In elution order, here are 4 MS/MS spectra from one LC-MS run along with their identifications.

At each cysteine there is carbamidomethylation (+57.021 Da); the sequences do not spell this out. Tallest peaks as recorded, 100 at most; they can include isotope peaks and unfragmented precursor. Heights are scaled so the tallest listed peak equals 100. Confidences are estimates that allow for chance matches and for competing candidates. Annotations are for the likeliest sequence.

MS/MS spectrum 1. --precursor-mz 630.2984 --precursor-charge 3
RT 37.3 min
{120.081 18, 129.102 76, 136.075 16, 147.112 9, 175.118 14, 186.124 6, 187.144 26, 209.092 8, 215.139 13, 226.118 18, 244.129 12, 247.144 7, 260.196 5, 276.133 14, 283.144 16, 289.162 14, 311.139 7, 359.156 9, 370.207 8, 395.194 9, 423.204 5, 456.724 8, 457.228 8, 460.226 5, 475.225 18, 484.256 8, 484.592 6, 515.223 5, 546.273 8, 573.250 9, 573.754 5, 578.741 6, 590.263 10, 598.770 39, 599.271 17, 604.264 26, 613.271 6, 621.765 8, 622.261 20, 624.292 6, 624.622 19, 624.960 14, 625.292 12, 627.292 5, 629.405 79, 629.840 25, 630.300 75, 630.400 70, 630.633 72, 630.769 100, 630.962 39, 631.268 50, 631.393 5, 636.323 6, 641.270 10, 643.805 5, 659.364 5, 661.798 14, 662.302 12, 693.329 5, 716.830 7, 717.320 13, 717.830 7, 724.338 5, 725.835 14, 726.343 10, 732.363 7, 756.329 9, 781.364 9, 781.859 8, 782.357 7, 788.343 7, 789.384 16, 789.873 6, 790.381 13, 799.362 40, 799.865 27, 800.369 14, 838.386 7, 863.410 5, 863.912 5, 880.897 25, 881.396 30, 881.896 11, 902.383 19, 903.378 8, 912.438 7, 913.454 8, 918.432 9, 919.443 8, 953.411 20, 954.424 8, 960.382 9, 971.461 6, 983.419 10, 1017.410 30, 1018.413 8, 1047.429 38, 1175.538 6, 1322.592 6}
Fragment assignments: 175.118 y1 +R; 289.162 y2 +N; 475.225 y4 +GE; 604.264 y5 +E; 732.363 y6 +K; 789.384 y7 +G; 395.194 y7++; 918.432 y8 +E; 1175.538 y10 +QE; 1322.592 y11 +F; 661.798 y11++; 725.835 y12++ +Q; 799.362 y13++ +F; 880.897 y14++ +Y; 971.461 b7; 716.830 y12-H2O++; 717.320 y12-NH3++; 624.292 precursor-H2O+++; 624.622 precursor-NH3+++; 630.300 precursor+++; 423.204 internal FQF; 120.081 imm. F; 136.075 imm. Y; 624.960 precursor-NH3+++ M+1; 625.292 precursor-NH3+++ M+2; 630.633 precursor+++ M+1; 630.962 precursor+++ M+2; 662.302 y11++ M+1; 726.343 y12++ M+1; 790.381 y7 M+1; 799.865 y13++ M+1; 800.369 y13++ M+2; 881.396 y14++ M+1; 881.896 y14++ M+2; 919.443 y8 M+1
Interpretation: KYFQFQEEGKEGENR
Chance of being right: 0.99

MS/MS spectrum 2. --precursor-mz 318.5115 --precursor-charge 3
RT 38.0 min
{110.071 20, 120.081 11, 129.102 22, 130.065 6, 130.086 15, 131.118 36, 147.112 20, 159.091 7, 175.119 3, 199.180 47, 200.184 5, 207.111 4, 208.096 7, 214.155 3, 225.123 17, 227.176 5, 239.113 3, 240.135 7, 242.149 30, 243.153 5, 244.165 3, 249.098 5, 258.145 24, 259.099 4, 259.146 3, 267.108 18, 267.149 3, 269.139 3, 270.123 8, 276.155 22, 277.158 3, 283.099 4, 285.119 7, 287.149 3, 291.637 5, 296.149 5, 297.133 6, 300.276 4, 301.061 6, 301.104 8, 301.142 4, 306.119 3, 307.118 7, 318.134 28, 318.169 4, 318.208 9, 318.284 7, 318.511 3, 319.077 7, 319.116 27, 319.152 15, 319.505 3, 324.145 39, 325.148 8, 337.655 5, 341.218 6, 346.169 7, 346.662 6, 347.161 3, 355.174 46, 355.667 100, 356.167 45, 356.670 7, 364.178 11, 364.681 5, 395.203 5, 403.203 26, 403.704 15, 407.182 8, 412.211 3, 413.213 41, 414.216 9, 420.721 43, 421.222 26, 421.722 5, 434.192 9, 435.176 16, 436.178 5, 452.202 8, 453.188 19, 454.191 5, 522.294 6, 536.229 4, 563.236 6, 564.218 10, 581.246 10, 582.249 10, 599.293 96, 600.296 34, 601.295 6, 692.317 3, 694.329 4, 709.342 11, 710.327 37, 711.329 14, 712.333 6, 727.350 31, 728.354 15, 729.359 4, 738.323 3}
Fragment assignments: 147.112 y1 +K; 276.155 y2 +E; 413.213 y3 +H; 207.111 y3++; 599.293 y4 +W; 727.350 y5 +Q; 364.178 y5++; 420.721 y6++ +L; 227.176 b2 +LL; 129.102 y1-H2O; 130.086 y1-NH3; 258.145 y2-H2O; 395.203 y3-H2O; 291.637 y4-NH3++; 709.342 y5-H2O; 710.327 y5-NH3; 355.174 y5-H2O++; 355.667 y5-NH3++; 412.211 y6-NH3++; 199.180 a2; 318.511 precursor+++; 214.155 internal LQ-CO; 239.113 internal HE-CO; 242.149 internal LQ; 249.098 internal HE-H2O; 267.108 internal HE; 296.149 internal WH-CO; 324.145 internal WH; 435.176 internal WHE-H2O; 452.202 internal QWH; 453.188 internal WHE; 581.246 internal QWHE; 110.071 imm. H; 159.091 imm. W; 200.184 a2 M+1; 243.153 internal LQ M+1; 259.146 y2-H2O M+1; 277.158 y2 M+1; 325.148 internal WH M+1; 356.167 y5-NH3++ M+1; 356.670 y5-NH3++ M+2; 364.681 y5++ M+1; 414.216 y3 M+1; 421.222 y6++ M+1; 421.722 y6++ M+2; 436.178 internal WHE-H2O M+1; 454.191 internal WHE M+1; 600.296 y4 M+1; 601.295 y4 M+2; 711.329 y5-NH3 M+1; 712.333 y5-NH3 M+2; 728.354 y5 M+1; 729.359 y5 M+2
Interpretation: LLQWHEK
Chance of being right: 0.99

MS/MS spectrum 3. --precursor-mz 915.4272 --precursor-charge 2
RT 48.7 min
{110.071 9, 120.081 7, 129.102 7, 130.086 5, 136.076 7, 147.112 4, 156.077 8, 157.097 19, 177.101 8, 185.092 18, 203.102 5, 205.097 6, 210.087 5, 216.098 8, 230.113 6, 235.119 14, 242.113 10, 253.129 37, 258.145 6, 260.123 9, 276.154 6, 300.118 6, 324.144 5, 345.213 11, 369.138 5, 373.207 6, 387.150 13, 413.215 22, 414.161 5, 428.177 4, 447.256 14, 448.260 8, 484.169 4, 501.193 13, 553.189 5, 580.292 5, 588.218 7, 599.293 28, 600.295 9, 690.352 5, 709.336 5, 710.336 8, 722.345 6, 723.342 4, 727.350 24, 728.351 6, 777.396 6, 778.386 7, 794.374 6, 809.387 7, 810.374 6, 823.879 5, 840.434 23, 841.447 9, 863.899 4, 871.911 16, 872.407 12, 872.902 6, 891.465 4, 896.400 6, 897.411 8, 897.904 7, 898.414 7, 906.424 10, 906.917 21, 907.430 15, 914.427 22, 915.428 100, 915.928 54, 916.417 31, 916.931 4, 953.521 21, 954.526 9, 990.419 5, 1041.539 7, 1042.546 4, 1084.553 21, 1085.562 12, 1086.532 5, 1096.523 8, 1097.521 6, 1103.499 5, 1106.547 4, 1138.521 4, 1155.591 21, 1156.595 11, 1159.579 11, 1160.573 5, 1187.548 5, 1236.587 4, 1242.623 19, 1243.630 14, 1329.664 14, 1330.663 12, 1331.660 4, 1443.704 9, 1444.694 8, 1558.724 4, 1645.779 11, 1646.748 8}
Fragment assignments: 147.112 y1 +K; 276.154 y2 +E; 413.215 y3 +H; 599.293 y4 +W; 727.350 y5 +Q; 840.434 y6 +L; 953.521 y7 +L; 1084.553 y8 +M; 1155.591 y9 +A; 1242.623 y10 +S; 1329.664 y11 +S; 1443.704 y12 +N; 1558.724 y13 +D; 871.911 y15++ +PS; 185.092 b2 +SP; 387.150 b4 +SD; 501.193 b5 +N; 588.218 b6 +S; 990.419 b10; 1103.499 b11 +L; 129.102 y1-H2O; 130.086 y1-NH3; 258.145 y2-H2O; 709.336 y5-H2O; 369.138 b4-H2O; 484.169 b5-NH3; 157.097 a2; 906.424 precursor-H2O++; 906.917 precursor-NH3++; 915.428 precursor++; 300.118 internal PSD; 324.144 internal WH; 414.161 internal PSDN; 110.071 imm. H; 600.295 y4 M+1; 728.351 y5 M+1; 872.407 y15++ M+1; 872.902 y15++ M+2; 915.928 precursor++ M+1; 954.526 y7 M+1; 1085.562 y8 M+1; 1156.595 y9 M+1; 1243.630 y10 M+1; 1330.663 y11 M+1; 1331.660 y11 M+2
Interpretation: SPSDNSSAMLLQWHEK
Chance of being right: 0.99

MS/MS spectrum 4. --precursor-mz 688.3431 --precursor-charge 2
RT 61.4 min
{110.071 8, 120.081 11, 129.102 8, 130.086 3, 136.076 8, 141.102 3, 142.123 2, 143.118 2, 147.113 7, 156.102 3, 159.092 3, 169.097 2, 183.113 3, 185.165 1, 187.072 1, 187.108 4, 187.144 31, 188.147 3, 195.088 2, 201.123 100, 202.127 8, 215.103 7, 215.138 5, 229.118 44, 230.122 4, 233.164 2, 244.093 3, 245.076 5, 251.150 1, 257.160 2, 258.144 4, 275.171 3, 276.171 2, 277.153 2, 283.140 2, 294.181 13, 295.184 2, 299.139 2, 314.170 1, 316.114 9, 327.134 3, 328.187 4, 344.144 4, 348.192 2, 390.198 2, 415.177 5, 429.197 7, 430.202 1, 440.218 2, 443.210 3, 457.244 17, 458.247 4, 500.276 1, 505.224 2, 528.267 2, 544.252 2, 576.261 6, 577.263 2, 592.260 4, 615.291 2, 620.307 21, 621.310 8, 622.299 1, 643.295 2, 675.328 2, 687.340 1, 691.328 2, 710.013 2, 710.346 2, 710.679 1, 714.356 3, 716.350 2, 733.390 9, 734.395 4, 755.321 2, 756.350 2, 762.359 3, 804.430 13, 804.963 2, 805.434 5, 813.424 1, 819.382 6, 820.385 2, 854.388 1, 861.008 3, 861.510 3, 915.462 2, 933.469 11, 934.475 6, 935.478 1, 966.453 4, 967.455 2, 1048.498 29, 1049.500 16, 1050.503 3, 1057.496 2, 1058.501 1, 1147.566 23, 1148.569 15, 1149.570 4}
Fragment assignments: 147.113 y1 +K; 294.181 y2 +F; 457.244 y3 +Y; 620.307 y4 +Y; 733.390 y5 +I; 804.430 y6 +A; 933.469 y7 +E; 1048.498 y8 +D; 1147.566 y9 +V; 229.118 b2 +DI; 328.187 b3 +V; 443.210 b4 +D; 643.295 b6 +EA; 129.102 y1-H2O; 130.086 y1-NH3; 276.171 y2-H2O; 277.153 y2-NH3; 440.218 y3-NH3; 915.462 y7-H2O; 201.123 a2; 187.108 internal VD-CO; 215.103 internal VD; 245.076 internal DE; 299.139 internal YY-CO; 314.170 internal EAI; 316.114 internal DEA; 327.134 internal YY; 344.144 internal VDE; 348.192 internal AIY; 429.197 internal DEAI; 120.081 imm. F; 136.076 imm. Y; 202.127 a2 M+1; 230.122 b2 M+1; 295.184 y2 M+1; 430.202 internal DEAI M+1; 458.247 y3 M+1; 621.310 y4 M+1; 734.395 y5 M+1; 805.434 y6 M+1; 934.475 y7 M+1; 935.478 y7 M+2; 1049.500 y8 M+1; 1050.503 y8 M+2; 1148.569 y9 M+1; 1149.570 y9 M+2
Interpretation: DIVDEAIYYFK
Chance of being right: 0.99

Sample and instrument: Sample species: Homo sapiens. The fragments were produced by HCD.